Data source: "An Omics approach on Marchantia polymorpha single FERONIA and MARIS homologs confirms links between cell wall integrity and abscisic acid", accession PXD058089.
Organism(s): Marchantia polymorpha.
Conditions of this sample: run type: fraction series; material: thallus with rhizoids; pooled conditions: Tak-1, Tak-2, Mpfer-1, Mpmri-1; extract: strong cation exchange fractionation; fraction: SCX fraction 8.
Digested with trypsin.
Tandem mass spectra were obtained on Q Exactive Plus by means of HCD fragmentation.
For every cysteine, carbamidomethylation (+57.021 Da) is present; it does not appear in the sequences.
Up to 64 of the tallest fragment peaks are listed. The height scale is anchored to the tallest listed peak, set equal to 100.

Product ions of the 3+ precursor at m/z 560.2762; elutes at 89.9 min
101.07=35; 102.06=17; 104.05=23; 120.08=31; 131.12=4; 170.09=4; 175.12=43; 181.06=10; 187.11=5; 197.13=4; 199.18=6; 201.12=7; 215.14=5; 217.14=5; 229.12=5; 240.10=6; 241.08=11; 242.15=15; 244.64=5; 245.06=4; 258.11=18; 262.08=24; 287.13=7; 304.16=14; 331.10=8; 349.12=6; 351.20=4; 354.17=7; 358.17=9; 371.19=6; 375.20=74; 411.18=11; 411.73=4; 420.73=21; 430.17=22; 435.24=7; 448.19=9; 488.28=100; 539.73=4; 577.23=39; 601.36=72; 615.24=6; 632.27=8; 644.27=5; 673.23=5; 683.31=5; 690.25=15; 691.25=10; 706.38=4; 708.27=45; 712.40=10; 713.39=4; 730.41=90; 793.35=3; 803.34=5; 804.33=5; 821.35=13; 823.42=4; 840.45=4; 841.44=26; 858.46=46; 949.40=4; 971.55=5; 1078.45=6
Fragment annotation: 101.07 is immonium Q, 102.06 is immonium E, 104.05 is immonium M, 175.12 is y1+, 187.11 is internal SV, 201.12 is internal VE-CO, 229.12 is internal VE, 240.10 is internal QE-H2O, 242.15 is internal LQ, 244.64 is y4++, 245.06 is b2-NH3+, 258.11 is internal QE, 262.08 is b2+, 287.13 is y2-NH3+, 304.16 is y2+, 331.10 is b3-H2O+, 349.12 is b3+, 358.17 is y3-NH3+, 371.19 is internal LQE, 375.20 is y3+, 420.73 is y7-H2O++, 430.17 is b4-H2O+, 448.19 is b4+, 488.28 is y4+, 577.23 is b5+, 601.36 is y5+, 644.27 is b6-CH4SO+, 690.25 is b6-H2O+, 691.25 is b6-NH3+, 708.27 is b6+, 712.40 is y6-H2O+, 730.41 is y6+, 793.35 is a7+, 803.34 is b7-H2O+, 804.33 is b7-NH3+, 821.35 is b7+, 840.45 is y7-H2O+, 841.44 is y7-NH3+, 858.46 is y7+, 949.40 is b8+, 971.55 is y8+, 1078.45 is b9+
Likeliest peptide: NM(+15.99)SVEMLQELLAER
Probability: 99%
Other contenders: none found
Modifications: oxidation on M2; Monoisotopic mass: 1677.8066 Da; Matched intensity: 85%; Bond coverage: 12 of 13; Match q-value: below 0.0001; Precursor neutral mass: 1677.807 Da